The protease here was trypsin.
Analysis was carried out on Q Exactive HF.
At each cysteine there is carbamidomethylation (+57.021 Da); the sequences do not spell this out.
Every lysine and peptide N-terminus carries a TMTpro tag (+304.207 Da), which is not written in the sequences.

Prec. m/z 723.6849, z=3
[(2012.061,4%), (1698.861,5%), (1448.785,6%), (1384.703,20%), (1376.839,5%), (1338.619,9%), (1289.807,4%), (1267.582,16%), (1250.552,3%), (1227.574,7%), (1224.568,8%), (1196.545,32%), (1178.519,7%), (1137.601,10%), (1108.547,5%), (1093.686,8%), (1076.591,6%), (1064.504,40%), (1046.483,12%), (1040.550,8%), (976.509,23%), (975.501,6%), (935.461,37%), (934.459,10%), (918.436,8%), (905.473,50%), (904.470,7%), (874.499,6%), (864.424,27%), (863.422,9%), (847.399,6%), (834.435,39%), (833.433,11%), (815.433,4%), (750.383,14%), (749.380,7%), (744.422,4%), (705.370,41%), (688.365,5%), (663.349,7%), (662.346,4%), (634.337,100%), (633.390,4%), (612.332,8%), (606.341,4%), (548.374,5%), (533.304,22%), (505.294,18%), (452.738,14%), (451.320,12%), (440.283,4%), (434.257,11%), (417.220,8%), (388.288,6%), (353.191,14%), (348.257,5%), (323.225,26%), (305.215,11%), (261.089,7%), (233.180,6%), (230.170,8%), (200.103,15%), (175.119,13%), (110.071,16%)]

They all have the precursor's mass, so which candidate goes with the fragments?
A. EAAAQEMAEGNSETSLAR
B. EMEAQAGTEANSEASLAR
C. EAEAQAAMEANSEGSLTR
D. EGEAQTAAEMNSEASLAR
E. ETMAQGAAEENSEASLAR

Answer: C

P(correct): 99%
Annotation: b3 = 634.337 | b4 = 705.370 | y5 = 533.304 | b2 = 505.294 | y1 = 175.119 | y10-NH3 = 1046.483 | cleaved tag = 305.215 | b1 = 434.257 | b5 = 833.433 | y9 = 934.459 | y8 = 863.422 | b6 = 904.470 | y7 = 749.380 | b7 = 975.501 | y6 = 662.346 | a3 = 606.341